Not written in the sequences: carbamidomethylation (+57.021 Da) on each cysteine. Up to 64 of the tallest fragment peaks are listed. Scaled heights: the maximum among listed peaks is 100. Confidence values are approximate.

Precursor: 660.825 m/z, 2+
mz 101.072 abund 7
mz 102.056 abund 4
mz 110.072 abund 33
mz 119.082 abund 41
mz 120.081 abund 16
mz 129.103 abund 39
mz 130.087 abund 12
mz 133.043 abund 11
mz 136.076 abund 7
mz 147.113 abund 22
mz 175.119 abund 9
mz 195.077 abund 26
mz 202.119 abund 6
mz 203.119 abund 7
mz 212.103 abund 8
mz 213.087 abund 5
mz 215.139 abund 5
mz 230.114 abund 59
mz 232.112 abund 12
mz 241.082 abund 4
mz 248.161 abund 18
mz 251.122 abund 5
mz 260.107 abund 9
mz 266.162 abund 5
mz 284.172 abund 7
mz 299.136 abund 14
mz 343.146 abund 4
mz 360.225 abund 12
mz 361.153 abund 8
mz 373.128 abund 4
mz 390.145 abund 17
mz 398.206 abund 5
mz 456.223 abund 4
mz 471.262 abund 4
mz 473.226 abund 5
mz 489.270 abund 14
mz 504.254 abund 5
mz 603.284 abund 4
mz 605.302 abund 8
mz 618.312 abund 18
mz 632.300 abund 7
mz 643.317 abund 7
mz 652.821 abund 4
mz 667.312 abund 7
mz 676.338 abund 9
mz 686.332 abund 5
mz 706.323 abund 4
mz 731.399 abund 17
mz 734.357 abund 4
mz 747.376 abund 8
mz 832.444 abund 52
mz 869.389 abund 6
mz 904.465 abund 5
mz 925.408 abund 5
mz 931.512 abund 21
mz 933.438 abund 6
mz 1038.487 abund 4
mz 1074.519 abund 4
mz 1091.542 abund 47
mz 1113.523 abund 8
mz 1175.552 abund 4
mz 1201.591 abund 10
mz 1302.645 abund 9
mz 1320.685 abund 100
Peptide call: TQCVTLEENVK
Estimated confidence: 99%
PTMs: only the fixed ones
Molecular formula: C54H93N15O21S
Bonds covered: 8 of 10
Neutral mass: 1319.635 Da
Order not shown by the fragments: T1-Q2, N9-V10
Peak identities: y1 147.113, y3 360.225, y4 489.270, y5 618.312, y6 731.399, y7 832.444, y8 931.512, y9 1091.542, b2 230.114, b3 390.145, y1-H2O 129.103, y1-NH3 130.087, y4-H2O 471.262, y9-NH3 1074.519, y10-H2O 1201.591, b2-H2O 212.103, b2-NH3 213.087, a2 202.119, int CVT-H2O 343.146, int CVT 361.153, int TLEE 473.226, imm. Q 101.072, imm. E 102.056, imm. C(cam) 133.043

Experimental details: The sample originates from Sordaria macrospora. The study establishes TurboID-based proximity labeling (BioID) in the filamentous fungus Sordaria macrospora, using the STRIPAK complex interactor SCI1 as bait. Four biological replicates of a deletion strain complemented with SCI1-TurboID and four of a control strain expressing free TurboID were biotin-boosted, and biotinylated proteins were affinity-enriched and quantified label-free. Experimental condition: material: mycelium; medium: Sordaria Westergaard's medium with 50 nM biotin and 40 mg/L arginine; time: 4 days growth; treatment: biotin boost 10 µM, 30 min; extract: biotin affinity purification (Strep-Tactin). Enzyme: trypsin. The mass spectrometer used for acquisition was Q Exactive HF. Peaks come from MaxQuant's processed lists, in which most multiply charged fragments are given as 1+.